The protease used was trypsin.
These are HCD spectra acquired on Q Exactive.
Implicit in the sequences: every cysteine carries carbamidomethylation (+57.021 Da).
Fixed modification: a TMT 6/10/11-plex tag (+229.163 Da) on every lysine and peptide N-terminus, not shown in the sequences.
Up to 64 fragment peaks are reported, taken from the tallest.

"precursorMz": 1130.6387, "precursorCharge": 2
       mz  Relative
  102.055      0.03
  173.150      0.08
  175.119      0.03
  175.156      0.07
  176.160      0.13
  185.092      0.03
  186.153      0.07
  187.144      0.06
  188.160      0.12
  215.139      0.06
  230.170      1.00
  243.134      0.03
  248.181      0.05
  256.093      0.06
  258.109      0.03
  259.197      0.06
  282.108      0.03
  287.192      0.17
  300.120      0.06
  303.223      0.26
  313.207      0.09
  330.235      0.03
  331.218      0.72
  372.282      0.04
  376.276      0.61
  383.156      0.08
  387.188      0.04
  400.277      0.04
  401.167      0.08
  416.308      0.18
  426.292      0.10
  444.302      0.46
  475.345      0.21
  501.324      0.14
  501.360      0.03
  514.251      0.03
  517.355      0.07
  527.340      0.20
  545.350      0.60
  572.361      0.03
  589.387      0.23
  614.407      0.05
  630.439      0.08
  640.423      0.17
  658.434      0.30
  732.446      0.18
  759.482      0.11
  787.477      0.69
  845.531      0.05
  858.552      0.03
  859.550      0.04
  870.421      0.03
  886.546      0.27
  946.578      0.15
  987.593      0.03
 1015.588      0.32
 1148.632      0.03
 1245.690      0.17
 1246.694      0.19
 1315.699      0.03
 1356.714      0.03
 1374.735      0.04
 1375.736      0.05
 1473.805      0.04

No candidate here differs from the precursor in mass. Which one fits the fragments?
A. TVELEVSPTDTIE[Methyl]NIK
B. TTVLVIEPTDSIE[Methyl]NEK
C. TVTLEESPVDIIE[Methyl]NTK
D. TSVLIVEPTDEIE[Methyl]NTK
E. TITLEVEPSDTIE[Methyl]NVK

Answer: E, TITLEVEPSDTIE[Methyl]NVK. Number of matched b and y ions: 3 for A, 2 for B, 2 for C, 2 for D and 17 for E.

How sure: 0.90
Fragment ions: [(102.055, "Imm-E"), (185.092, "int(PS)"), (187.144, "int(IT-CO)"), (215.139, "int(IT)"), (230.170, "intact tag"), (243.134, "int(LE)"), (258.109, "int(E[Methyl]N)"), (282.108, "int(PSD-H2O)"), (300.120, "int(PSD)"), (303.223, "a1"), (331.218, "b1"), (376.276, "y1"), (401.167, "int(PSDT)"), (416.308, "a2"), (426.292, "b2-H2O"), (444.302, "b2"), (475.345, "y2"), (514.251, "int(PSDTI)"), (517.355, "a3"), (527.340, "b3-H2O"), (545.350, "b3"), (572.361, "y3-NH3"), (589.387, "y3"), (630.439, "a4"), (640.423, "b4-H2O"), (658.434, "b4"), (732.446, "y4"), (759.482, "a5"), (787.477, "b5"), (845.531, "y5"), (858.552, "a6"), (886.546, "b6"), (946.578, "y6"), (987.593, "a7"), (1015.588, "b7"), (1148.632, "y8"), (1245.690, "y9"), (1246.694, "y9 iso1"), (1356.714, "y10-H2O"), (1374.735, "y10"), (1375.736, "y10 iso1"), (1473.805, "y11")]